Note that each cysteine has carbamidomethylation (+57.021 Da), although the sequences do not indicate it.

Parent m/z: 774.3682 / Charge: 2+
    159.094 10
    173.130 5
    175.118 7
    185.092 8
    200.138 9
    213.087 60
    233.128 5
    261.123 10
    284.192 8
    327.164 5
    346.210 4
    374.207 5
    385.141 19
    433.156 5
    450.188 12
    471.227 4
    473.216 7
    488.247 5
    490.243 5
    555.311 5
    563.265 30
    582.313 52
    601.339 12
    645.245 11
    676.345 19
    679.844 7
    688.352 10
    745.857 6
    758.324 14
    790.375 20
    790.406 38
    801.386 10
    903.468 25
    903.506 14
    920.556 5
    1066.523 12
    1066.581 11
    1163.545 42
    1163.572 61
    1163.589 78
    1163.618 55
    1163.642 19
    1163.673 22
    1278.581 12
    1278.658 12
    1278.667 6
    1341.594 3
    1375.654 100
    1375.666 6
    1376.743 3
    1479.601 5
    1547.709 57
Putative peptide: GDPDPYINILCDR (0.90)
Modifications: only the fixed ones; Precursor error: +8.6 ppm; Explained intensity: 32%; Bonds covered: 9 of 12; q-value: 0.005; Measured neutral mass: 1546.722 Da; Order not fixed by the main ion series: P3-D4, L10-D12
Fragment annotation:
    159.094 10 "n/a"
    173.130 5 "n/a"
    175.118 7 "y1+"
    185.092 8 "n/a"
    200.138 9 "n/a"
    213.087 60 "n/a"
    233.128 5 "n/a"
    261.123 10 "n/a"
    284.192 8 "n/a"
    327.164 5 "n/a"
    346.210 4 "n/a"
    374.207 5 "internal-PYI"
    385.141 19 "b4+"
    433.156 5 "y3-NH3+"
    450.188 12 "n/a"
    471.227 4 "n/a"
    473.216 7 "n/a"
    488.247 5 "internal-PYIN"
    490.243 5 "n/a"
    555.311 5 "n/a"
    563.265 30 "y4+"
    582.313 52 "n/a"
    601.339 12 "n/a"
    645.245 11 "b6+"
    676.345 19 "y5+"
    679.844 7 "n/a"
    688.352 10 "n/a"
    745.857 6 "y12++"
    758.324 14 "b7+"
    790.375 20 "y6+"
    790.406 38 "n/a"
    801.386 10 "n/a"
    903.468 25 "y7+"
    903.506 14 "n/a"
    920.556 5 "n/a"
    1066.523 12 "y8+"
    1066.581 11 "n/a"
    1163.545 42 "n/a"
    1163.572 61 "n/a"
    1163.589 78 "y9+"
    1163.618 55 "n/a"
    1163.642 19 "n/a"
    1163.673 22 "n/a"
    1278.581 12 "n/a"
    1278.658 12 "n/a"
    1278.667 6 "n/a"
    1341.594 3 "n/a"
    1375.654 100 "n/a"
    1375.666 6 "y11+"
    1376.743 3 "n/a"
    1479.601 5 "n/a"
    1547.709 57 "precursor+"

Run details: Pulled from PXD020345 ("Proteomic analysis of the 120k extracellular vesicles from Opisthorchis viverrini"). Source species: Opisthorchis viverrini. Sample conditions: material: 120k extracellular vesicles from adult worm excretory/secretory products; medium: RPMI 1640 with 1% glucose; fraction: gel slice 3. Cleavage enzyme: trypsin. Acquisition instrument: TripleTOF 6600.